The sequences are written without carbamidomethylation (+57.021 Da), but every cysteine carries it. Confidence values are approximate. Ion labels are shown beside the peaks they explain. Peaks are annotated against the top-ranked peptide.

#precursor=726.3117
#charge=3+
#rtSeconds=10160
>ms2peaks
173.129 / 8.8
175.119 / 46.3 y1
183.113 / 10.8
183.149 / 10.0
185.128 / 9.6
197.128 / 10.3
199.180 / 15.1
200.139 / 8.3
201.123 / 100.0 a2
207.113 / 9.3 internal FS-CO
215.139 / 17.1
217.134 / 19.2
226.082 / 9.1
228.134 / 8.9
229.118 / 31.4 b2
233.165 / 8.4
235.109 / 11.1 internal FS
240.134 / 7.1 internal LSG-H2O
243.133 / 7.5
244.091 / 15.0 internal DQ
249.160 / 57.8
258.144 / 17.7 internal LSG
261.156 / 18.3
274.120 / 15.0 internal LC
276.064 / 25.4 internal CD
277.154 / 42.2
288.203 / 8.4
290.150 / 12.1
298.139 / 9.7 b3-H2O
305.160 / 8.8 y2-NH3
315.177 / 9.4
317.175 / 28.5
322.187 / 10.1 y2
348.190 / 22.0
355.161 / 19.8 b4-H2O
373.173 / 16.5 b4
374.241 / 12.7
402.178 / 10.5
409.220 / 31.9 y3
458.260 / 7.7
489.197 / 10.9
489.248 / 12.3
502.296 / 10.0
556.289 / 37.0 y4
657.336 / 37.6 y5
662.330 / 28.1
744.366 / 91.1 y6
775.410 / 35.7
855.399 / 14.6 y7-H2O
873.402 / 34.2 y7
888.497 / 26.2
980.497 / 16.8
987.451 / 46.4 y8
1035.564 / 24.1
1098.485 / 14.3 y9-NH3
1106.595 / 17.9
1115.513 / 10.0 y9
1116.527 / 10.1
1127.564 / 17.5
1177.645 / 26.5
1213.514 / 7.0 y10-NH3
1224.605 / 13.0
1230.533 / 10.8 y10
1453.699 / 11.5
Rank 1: DLSGLCDWDQNESTFSFR
Est. probability: 99%
Modified residues: only the fixed ones; Calculated mass: 2175.9167 Da; Precursor error: -1.6 ppm; Organism: Schistosoma mansoni; Stretches of unproven order: D1-L2, S3-G4, L5-W8

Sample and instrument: The biological material was derived from Schistosoma mansoni. The sample: material: male posterior third (back end); time: adult, 45 days after mouse infection; sex: male. The sample was digested using trypsin.